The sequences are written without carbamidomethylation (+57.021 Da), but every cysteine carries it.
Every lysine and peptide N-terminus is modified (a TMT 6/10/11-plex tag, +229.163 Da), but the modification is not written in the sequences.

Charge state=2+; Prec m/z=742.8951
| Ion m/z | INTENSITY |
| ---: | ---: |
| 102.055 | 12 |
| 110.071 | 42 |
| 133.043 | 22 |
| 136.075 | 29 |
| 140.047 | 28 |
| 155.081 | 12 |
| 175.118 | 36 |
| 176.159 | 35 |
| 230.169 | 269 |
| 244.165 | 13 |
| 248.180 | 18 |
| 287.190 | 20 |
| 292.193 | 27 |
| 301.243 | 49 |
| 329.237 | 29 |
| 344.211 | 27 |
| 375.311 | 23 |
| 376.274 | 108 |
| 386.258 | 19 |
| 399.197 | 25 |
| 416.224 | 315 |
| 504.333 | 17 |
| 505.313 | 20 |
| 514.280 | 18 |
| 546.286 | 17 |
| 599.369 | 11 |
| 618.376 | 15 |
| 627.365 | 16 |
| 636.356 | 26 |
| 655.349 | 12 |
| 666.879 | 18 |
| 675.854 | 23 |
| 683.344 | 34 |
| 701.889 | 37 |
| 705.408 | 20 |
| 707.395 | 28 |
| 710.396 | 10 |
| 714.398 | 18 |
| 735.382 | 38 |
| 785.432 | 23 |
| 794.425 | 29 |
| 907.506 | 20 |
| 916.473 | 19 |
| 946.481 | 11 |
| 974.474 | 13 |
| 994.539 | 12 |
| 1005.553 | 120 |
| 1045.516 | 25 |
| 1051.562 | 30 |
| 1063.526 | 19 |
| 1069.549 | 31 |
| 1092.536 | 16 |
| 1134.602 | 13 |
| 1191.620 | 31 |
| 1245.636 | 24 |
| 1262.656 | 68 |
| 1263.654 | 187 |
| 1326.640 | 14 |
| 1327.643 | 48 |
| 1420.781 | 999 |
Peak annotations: [(102.055, "Imm-E"), (230.169, "intact tag"), (287.190, "b1"), (376.274, "y1"), (505.313, "y2"), (514.280, "b4-CH4SO"), (627.365, "b5-CH4SO"), (636.356, "y3"), (707.395, "y4"), (714.398, "b6-CH4SO"), (785.432, "b7-CH4SO"), (794.425, "y5"), (907.506, "y6"), (916.473, "b8-CH4SO"), (994.539, "y7"), (1045.516, "b9-CH4SO"), (1051.562, "y8"), (1134.602, "y9-CH4SO")]
Top candidate: GM(ox)GSLSAMEK [firm, 99%]
Theoretical neutral mass: 1483.7780 Da | Bonds covered: 9 of 9 | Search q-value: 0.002 | Protein's organism: Nematostella vectensis | Measured neutral mass: 1483.776 Da | Residues whose order the peaks leave open: none

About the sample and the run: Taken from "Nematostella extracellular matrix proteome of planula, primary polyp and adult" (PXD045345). Sampled organism(s): Nematostella vectensis. Digestion: trypsin. The instrument in this experiment was Q Exactive.